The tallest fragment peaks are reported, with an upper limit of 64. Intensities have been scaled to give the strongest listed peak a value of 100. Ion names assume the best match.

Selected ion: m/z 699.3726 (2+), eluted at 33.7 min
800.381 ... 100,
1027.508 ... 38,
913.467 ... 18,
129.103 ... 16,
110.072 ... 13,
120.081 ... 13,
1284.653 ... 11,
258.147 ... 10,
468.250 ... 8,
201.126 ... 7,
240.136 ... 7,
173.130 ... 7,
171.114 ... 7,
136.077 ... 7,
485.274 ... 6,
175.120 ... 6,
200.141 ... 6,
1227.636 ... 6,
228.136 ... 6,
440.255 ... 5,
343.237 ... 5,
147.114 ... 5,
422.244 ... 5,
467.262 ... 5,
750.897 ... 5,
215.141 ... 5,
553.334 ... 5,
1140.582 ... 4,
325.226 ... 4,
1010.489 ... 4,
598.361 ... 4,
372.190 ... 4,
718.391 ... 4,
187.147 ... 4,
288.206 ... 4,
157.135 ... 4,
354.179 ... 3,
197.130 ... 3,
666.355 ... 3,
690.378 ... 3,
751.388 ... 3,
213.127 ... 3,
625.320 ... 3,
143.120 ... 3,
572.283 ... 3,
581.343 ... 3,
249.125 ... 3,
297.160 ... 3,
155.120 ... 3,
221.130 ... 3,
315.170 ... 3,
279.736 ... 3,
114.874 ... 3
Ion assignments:
m/z 120.08: imm. F
m/z 136.08: imm. Y
m/z 143.12: a2
m/z 171.11: b2
m/z 173.13: internal-SI-CO
m/z 175.12: y1
m/z 200.14: internal-IN-CO
m/z 201.13: internal-SI
m/z 228.14: internal-IN
m/z 240.14: b3-H2O
m/z 258.15: b3
m/z 297.16: internal-SIN-H2O
m/z 315.17: internal-SIN
m/z 372.19: internal-GSIN
m/z 467.26: b5-H2O
m/z 468.25: b5-NH3
m/z 485.27: b5
m/z 572.28: y4
m/z 581.34: b6-NH3
m/z 598.36: b6
m/z 800.38: y6
m/z 913.47: y7
m/z 1010.49: y8-NH3
m/z 1027.51: y8
m/z 1140.58: y9
m/z 1227.64: y10
m/z 1284.65: y11
Shortlist:
1) IGSINLPMSFYR | 0.99
Modifications: none; Chemical formula: C64H100N16O17S; Calculated mass: 1396.7173 Da; Intensity explained: 71%; Bonds covered: 8 of 11; From protein: tRNA 2-selenouridine synthase (DEACI_0381, A0A8S0XCI9); Taxon: Acididesulfobacillus acetoxydans; Precursor neutral mass: 1396.731 Da

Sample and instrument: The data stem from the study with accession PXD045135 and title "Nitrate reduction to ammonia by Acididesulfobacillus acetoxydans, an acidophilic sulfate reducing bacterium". Taxon: Acididesulfobacillus acetoxydans. Experimental condition: strain: DSM 29876; material: cells; medium: anoxic basal medium with glycerol and yeast extract; time: mid-exponential phase; treatment: nitrate as electron acceptor (20 mM nitrate). Proteolysis: trypsin. Note that the data were acquired on Orbitrap Exploris 480 with HCD fragmentation.